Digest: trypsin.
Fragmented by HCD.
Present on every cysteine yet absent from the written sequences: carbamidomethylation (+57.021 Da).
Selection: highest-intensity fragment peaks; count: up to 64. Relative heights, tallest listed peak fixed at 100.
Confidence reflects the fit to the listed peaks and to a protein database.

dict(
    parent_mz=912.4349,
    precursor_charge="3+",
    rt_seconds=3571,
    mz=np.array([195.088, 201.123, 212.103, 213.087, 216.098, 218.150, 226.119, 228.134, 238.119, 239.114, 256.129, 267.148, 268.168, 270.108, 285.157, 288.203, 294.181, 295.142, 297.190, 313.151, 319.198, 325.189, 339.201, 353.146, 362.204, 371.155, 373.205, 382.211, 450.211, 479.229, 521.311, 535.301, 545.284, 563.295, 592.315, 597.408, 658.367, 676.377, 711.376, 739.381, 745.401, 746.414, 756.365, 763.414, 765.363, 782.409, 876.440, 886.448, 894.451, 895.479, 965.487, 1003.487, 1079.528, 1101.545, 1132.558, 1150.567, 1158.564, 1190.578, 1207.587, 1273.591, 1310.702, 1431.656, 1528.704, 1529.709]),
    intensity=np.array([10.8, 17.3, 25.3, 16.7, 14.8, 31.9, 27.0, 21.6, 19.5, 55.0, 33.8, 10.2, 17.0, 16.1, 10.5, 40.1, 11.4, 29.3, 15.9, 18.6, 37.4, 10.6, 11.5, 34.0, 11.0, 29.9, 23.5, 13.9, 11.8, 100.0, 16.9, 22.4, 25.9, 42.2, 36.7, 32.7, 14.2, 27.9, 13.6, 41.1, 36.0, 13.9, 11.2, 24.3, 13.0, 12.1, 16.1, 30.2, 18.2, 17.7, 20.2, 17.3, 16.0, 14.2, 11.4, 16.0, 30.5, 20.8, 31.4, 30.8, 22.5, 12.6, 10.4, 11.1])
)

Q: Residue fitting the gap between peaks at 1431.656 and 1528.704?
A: Delta = 97.048; match: proline (P) (residue mass 97.053).

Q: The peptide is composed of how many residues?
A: Residue count: 27.

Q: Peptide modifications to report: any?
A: Yes, the peptide bears deamidation on N17.

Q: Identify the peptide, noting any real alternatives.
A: HTGPGILSMANAGPGTN[+0.9840]GSQFFICTAK
Reliability: 99%

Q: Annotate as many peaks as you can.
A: {"218.150": "y(2)", "319.198": "y(3)", "479.229": "y(4)", "592.315": "y(5)", "739.381": "y(6)", "886.448": "y(7)", "1101.545": "y(9)", "1158.564": "y(10)", "1273.591": "y(11)", "1431.656": "y(13)", "1528.704": "y(14)", "239.114": "b(2)", "450.211": "b(5)", "563.295": "b(6)", "676.377": "b(7)", "763.414": "b(8)", "382.211": "b(8)²⁺", "894.451": "b(9)", "965.487": "b(10)", "1079.528": "b(11)", "1150.567": "b(12)", "1207.587": "b(13)", "201.123": "y(2)-NH3", "545.284": "b(6)-H2O", "658.367": "b(7)-H2O", "745.401": "b(8)-H2O", "373.205": "b(8)-H2O²⁺", "876.440": "b(9)-H2O", "1132.558": "b(12)-H2O", "535.301": "a(6)", "212.103": "internal GPG", "216.098": "internal SQ", "226.119": "internal AGP", "238.119": "internal TGP-H2O", "256.129": "internal TGP", "267.148": "internal FF-CO", "268.168": "internal PGI", "295.142": "internal FF", "313.151": "internal TGPG", "325.189": "internal GPGI", "371.155": "internal PGTN[+0.9840]", "1529.709": "y(14)+i"}

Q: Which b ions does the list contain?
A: b2, b5, b6, b7, b8, b9, b10, b11, b12 and b13.

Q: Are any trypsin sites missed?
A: The peptide contains none.

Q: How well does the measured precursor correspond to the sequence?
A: A theoretical m/z of 912.4354 puts the error at -0.5 ppm.

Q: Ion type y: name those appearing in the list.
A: y2, y3, y4, y5, y6, y7, y9, y10, y11, y13 and y14.